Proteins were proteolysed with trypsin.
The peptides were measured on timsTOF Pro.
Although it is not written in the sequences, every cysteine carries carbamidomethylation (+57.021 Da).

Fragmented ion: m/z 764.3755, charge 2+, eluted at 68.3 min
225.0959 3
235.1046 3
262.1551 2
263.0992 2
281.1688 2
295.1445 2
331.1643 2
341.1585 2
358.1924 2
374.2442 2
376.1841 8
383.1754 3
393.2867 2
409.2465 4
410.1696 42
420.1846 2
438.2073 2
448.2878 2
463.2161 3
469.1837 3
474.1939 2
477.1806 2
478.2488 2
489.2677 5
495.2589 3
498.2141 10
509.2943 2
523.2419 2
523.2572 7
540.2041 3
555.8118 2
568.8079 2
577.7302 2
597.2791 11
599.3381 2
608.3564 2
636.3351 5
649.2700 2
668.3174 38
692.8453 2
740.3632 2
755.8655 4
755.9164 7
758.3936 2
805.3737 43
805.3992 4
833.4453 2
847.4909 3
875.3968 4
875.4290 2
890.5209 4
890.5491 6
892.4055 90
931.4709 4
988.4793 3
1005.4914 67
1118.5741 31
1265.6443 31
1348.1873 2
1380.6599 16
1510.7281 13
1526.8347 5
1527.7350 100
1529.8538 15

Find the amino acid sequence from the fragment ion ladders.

Precursor (2+) at m/z 764.3755: neutral mass 1526.736 Da.

Start at 19.018 (water plus a proton) and follow the y series from the C-terminus:
y(n) 498.2141: +479.1963 = an open gap
y(n) 597.2791: +99.0650 = V
y(n) 668.3174: +71.0383 = A
y(n) 805.3737: +137.0563 = H
y(n) 892.4055: +87.0318 = S
y(n) 1005.4914: +113.0859 = L/I
y(n) 1118.5741: +113.0827 = L/I
y(n) 1265.6443: +147.0702 = F
y(n) 1380.6599: +115.0156 = D
MH+ minus the last y ion: 147.08 = F

b series, read from the N-terminus, beginning at a proton (1.007):
b2 263.0992: +262.0919 = a gap that fits D + F, or M + M (order open)
b3 410.1696: +147.0704 = F
b4 523.2572: +113.0876 = L/I
b5 636.3351: +113.0779 = L/I
b(n) 931.4709: +295.1358 = an open gap

Together the steps give FDFLLSHAV[479.1963 Da], with each open stretch written as its mass. L stands for leucine or isoleucine, which have the same mass.

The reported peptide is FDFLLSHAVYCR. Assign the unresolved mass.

479.1963 = YC[+57.0215]R (calculated 479.195)
Peptide mass: 1526.734 Da (calculated).

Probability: 0.99
Peak assignments:
225.10	int(SH)
235.10	a2
263.10	b2
374.24	int(FLL)
376.18	int(DFL)
410.17	b3
489.27	int(DFLL)
495.26	a4
498.21	y3
523.26	b4
597.28	y4
636.34	b5
668.32	y5
755.87	precursor-NH3^2+
805.37	y6
892.41	y7
931.47	b8
1005.49	y8
1118.57	y9
1265.64	y10
1380.66	y11
1527.74	precursor